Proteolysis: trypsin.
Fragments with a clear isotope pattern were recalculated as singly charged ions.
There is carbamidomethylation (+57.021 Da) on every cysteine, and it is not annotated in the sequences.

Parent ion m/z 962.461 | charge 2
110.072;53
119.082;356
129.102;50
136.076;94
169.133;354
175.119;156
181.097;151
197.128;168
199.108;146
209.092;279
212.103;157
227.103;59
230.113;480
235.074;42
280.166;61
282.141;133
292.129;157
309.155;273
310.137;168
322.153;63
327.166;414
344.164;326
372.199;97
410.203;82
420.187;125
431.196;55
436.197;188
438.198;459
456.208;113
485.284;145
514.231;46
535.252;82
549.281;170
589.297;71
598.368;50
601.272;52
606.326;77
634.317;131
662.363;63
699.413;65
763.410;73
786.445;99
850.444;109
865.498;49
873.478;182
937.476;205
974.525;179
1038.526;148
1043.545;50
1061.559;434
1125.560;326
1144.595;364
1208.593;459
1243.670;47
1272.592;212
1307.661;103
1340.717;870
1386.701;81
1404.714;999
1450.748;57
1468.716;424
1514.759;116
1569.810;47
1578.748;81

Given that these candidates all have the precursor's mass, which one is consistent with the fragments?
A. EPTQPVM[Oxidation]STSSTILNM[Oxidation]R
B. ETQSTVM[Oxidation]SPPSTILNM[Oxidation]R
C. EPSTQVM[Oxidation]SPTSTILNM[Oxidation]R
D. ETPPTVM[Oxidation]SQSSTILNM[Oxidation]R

Answer: A

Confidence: confident, 99%
Assignments: 175.12 y1, 199.11 a2, 209.09 b2-18, 227.10 b2, 309.16 internal-PTQ-18, 310.14 b3-18, 322.15 y2, 327.17 internal-PTQ, 344.16 internal-PVM[Oxidation], 372.20 y3-64, 431.20 internal-PVM[Oxidation]S, 436.20 y3, 438.20 b4-18, 456.21 b4, 485.28 y4-64, 535.25 b5-18, 549.28 y4, 598.37 y5-64, 634.32 b6-18, 662.36 y5, 699.41 y6-64, 763.41 y6, 786.45 y7-64, 850.44 y7, 873.48 y8-64, 937.48 y8, 974.53 y9-64, 1038.53 y9, 1061.56 y10-64, 1125.56 y10, 1208.59 y11-64, 1272.59 y11, 1307.66 y12-64, 1404.71 y13-64, 1468.72 y13, 1578.75 y14-18